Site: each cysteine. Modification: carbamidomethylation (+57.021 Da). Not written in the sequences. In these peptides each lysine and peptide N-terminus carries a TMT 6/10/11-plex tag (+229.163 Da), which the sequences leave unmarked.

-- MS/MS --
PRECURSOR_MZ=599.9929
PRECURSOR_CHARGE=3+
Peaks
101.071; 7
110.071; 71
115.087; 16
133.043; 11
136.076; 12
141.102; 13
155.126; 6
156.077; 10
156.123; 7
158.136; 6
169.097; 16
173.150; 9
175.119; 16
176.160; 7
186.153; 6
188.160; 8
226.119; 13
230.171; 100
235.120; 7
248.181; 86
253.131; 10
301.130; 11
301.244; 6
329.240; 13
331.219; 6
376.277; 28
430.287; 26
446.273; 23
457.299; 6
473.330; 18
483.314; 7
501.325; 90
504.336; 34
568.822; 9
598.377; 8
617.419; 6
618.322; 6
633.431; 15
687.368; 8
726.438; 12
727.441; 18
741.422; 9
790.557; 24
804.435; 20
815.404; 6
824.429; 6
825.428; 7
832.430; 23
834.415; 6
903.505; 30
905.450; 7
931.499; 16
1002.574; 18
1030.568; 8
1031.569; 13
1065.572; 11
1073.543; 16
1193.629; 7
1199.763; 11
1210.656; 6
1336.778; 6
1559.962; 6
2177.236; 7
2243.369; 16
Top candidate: VTAPQPAATNGDLASR
Conf.: confident, 99%
PTMs: only the fixed ones
Chemical formula: C73[13C]4H129N22[15N]O26
Monoisotopic mass: 1796.9584 Da
Share of listed intensity explained: 32%
Backbone bonds with an ion: 8 of 15
Protein match: Calcium-transporting ATPase type 2C member 1 (ATP2C1, P98194)
Measured neutral mass: 1796.957 Da
Fragment matches: 101.071: Q immonium, 175.119: y1, 230.171: intact tag, 301.244: a1, 329.240: b1, 430.287: b2, 446.273: y4, 473.330: a3, 483.314: b3-H2O, 501.325: b3, 598.377: b4, 618.322: y6, 726.438: b5, 815.404: y8-H2O

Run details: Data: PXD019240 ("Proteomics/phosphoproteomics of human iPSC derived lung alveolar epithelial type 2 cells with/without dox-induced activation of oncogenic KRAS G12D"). The sample was prepared from Homo sapiens. Sample details: strain: iPSC line with NKX2-1 GFP and SFTPC tdTomato reporters; material: iPSC-derived alveolar epithelial type 2 cells; genotype: doxycycline-inducible KRAS G12D in AAVS1; extract: whole proteome; tmt mix: doxycycline vs vehicle. The digesting enzyme was trypsin. Acquisition instrument: Q Exactive HF-X. Peaks come from MaxQuant's processed lists, in which most multiply charged fragments are given as 1+.